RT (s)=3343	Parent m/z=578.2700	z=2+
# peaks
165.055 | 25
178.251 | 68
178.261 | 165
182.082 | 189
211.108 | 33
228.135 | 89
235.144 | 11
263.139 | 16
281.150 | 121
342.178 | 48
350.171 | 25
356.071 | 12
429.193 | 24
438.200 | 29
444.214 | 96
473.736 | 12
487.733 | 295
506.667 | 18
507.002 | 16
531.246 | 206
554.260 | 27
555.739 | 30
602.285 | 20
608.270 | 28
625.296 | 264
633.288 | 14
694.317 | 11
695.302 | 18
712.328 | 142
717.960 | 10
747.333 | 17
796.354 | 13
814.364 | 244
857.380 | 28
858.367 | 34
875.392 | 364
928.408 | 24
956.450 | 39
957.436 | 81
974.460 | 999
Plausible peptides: {"NLNPDASYVY": "99%"}
Calculated monoisotopic mass: 1154.5244 Da | Cleavages seen: 7 of 9 | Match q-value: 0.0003 | Protein match: Phosphoserine aminotransferase (PSAT1, Q9Y617) | Order not shown by the fragments: N1-L2, P4-D5
Peak annotations: 182.082 is y1 | 281.150 is y2 | 444.214 is y3 | 531.246 is y4 | 602.285 is y5 | 814.364 is y7 | 928.408 is y8 | 228.135 is b2 | 342.178 is b3 | 554.260 is b5 | 625.296 is b6 | 712.328 is b7 | 875.392 is b8 | 974.460 is b9 | 263.139 is y2-H2O | 796.354 is y7-H2O | 211.108 is b2-NH3 | 608.270 is b6-NH3 | 694.317 is b7-H2O | 695.302 is b7-NH3 | 857.380 is b8-H2O | 858.367 is b8-NH3 | 956.450 is b9-H2O | 957.436 is b9-NH3 | 350.171 is int SYV | 633.288 is int PDASYV

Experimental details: The origin of the sample is Homo sapiens. The sample: material: brain tumor tissue; clinical group: medulloblastoma; extract: HLA class I immunoprecipitation (W6/32). A protease was not used on the sample before the peptides were measured. The spectra come from Orbitrap Fusion Lumos, and fragmentation was by CID.